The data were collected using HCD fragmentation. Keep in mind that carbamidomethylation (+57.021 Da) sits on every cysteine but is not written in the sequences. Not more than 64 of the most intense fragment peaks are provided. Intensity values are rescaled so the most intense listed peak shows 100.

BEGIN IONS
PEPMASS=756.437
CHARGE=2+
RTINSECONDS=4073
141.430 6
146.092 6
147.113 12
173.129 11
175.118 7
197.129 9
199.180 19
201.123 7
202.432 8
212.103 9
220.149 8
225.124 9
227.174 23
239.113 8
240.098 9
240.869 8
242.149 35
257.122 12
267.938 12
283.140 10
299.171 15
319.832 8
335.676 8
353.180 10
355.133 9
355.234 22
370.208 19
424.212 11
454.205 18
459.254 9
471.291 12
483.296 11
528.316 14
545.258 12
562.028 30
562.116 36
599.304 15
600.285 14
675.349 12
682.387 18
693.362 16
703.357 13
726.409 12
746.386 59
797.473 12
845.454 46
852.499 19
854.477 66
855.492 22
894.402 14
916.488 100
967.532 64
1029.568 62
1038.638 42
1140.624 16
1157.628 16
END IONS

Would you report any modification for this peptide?
Yes, it has oxidation on M9.

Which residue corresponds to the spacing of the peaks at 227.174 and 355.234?
Observed 128.060, residue mass 128.059, matched to glutamine (Q).

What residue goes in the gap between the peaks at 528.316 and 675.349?
The gap amounts to 147.033; the matching residue is methionine (M) with oxidation at residue mass 147.035.

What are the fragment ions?
mz,ion
147.113,y1 +K
471.291,y4 +PNI
528.316,y5 +G
675.349,y6 +M[+15.9949]
746.386,y7 +A
845.454,y8 +V
916.488,y9 +A
1029.568,y10 +L
1157.628,y11 +Q
227.174,b2 +IL
355.234,b3 +Q
483.296,b4 +Q
682.387,y7-CH4SO
1140.624,y11-NH3
967.532,b9-NH3
199.180,a2
212.103,int. PN
242.149,int. LQ
257.122,int. QQ
370.208,int. LQQ

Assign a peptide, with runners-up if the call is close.
ILQQLAVAM[+15.9949]GPNIK - very high

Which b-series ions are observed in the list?
b2, b3 and b4.

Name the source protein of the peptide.
Cytoskeleton-associated protein 5 (CKAP5, Q14008), residues 923 to 936.